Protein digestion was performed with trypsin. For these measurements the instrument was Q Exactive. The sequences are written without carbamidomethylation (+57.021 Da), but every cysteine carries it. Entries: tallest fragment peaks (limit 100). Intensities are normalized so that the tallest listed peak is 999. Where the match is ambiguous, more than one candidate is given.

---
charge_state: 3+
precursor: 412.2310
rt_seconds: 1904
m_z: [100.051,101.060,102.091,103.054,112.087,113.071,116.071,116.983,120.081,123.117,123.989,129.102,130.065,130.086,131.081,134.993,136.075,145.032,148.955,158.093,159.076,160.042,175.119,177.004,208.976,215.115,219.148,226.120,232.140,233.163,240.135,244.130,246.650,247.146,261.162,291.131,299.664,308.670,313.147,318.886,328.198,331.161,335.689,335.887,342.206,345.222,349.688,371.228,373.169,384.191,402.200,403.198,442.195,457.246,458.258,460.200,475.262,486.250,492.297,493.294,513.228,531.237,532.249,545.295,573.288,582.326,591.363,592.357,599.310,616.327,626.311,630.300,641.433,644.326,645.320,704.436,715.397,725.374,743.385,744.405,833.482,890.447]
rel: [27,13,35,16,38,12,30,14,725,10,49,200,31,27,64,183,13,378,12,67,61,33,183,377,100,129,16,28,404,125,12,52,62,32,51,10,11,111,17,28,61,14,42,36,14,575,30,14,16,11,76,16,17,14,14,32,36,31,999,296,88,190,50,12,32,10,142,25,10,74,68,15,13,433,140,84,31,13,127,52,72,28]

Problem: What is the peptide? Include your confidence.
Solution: ASDKELVFLGR
Assignment confidence: 99%
Other contenders: none

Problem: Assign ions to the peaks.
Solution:
m/z 112.087: immonium R-NH3
m/z 120.081: immonium F
m/z 131.081: a2
m/z 158.093: y1-NH3
m/z 159.076: b2
m/z 175.119: y1
m/z 215.115: y2-NH3
m/z 232.140: y2
m/z 233.163: internal-FL-CO
m/z 244.130: internal-DK
m/z 246.650: y4(2+)
m/z 261.162: internal-FL
m/z 328.198: y3-NH3
m/z 331.161: internal-SDK
m/z 345.222: y3
m/z 371.228: internal-KEL
m/z 373.169: internal-DKE
m/z 384.191: b4-H2O
m/z 402.200: b4
m/z 460.200: internal-SDKE
m/z 475.262: y4-NH3
m/z 492.297: y4
m/z 513.228: b5-H2O
m/z 531.237: b5
m/z 582.326: y10(2+)
m/z 591.363: y5
m/z 616.327: a6
m/z 626.311: b6-H2O
m/z 644.326: b6
m/z 704.436: y6
m/z 715.397: a7
m/z 725.374: b7-H2O
m/z 743.385: b7
m/z 833.482: y7
m/z 890.447: b8

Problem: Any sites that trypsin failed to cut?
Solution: 1 (after K4).

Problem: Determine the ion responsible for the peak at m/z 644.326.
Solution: Ion b6 is the peak at m/z 644.326: the first 6 residues (ASDKEL), charge 1+.